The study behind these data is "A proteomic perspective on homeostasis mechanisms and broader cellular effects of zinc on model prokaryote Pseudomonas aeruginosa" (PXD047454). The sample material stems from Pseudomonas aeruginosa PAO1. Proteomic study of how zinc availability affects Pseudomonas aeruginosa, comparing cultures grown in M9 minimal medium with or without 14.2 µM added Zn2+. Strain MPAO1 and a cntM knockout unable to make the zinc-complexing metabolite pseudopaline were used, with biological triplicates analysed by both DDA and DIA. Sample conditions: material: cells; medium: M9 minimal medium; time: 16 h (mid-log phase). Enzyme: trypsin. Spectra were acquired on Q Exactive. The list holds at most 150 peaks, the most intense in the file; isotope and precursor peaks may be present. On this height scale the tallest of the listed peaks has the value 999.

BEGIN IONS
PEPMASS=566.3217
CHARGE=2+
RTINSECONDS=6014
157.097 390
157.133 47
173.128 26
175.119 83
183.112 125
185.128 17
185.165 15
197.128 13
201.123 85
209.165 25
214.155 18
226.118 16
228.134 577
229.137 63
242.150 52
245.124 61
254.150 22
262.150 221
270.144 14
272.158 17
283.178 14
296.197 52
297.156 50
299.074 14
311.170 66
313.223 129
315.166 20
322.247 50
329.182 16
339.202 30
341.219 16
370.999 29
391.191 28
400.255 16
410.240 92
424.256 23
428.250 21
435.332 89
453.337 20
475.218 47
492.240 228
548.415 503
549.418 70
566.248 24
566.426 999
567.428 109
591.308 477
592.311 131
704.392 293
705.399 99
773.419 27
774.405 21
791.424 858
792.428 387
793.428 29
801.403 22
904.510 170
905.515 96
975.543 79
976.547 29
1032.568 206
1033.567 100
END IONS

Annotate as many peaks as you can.
y7 791.424, b3 228.134, y5 591.308, b2 157.097, y7 isotope 792.428, y6 704.392, y4 492.240, y2 262.150, y10 1032.568, y8 904.510, y5 isotope 592.311, a4 313.223, int. LS-H2O 183.112, y10 isotope 1033.567, y6 isotope 705.399, y8 isotope 905.515, b5-H2O 410.240, int. LS 201.123, y1 175.119, y9 975.543, b3 isotope 229.137, y2-NH3 245.124, int. GAL 242.150, y4-NH3 475.218, int. AL-CO 157.133, y7 2nd isotope 793.428, y9 isotope 976.547, y3 391.191, y7-H2O 773.419, int. LS-CO 173.128, int. ALS-H2O 254.150, b5 428.250, int. AL 185.128, int. ALS 272.158, int. GALS 329.182, a5 400.255, b4 341.219

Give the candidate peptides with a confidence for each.
VGALSIVTESR (confidence 99%)

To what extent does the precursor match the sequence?
The calculated m/z equals 566.3220; accordingly, the error equals -0.6 ppm.

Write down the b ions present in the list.
b2, b3, b4 and b5.